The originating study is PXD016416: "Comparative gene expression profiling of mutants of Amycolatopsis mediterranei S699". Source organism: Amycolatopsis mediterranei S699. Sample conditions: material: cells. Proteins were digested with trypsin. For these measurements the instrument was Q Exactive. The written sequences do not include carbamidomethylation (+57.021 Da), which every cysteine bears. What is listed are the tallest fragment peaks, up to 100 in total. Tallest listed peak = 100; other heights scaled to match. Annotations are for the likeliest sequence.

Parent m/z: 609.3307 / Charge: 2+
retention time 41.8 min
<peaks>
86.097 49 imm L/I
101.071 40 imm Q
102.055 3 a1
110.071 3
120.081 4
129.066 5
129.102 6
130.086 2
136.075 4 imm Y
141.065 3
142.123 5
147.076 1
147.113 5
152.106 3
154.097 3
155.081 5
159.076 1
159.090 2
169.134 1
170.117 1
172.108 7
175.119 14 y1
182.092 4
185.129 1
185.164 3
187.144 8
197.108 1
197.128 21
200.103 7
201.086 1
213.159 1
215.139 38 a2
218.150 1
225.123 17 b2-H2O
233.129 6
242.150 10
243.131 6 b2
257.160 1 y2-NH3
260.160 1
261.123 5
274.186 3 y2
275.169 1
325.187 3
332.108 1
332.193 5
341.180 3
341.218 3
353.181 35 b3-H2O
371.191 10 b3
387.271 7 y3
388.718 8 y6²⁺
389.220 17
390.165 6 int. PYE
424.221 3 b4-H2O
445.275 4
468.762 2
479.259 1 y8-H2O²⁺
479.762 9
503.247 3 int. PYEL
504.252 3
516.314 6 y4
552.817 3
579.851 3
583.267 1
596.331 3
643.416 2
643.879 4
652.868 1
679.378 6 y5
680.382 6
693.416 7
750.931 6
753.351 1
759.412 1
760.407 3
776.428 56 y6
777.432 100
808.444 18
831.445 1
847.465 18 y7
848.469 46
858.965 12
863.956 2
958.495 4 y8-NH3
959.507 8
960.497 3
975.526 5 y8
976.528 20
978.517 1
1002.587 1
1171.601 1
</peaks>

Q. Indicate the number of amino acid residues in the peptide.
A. The peptide is 10 residues long.

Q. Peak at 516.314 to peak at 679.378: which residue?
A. Gap 163.064: tyrosine (Y), residue mass 163.063.

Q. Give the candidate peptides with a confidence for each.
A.
1. ELQAPYELVR 99%

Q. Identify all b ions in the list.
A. b2 and b3.

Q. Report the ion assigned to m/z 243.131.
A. Assignment for m/z 243.131: b2, i.e. the first 2 residues (EL), charge 1+.

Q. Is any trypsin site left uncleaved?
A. The peptide contains none.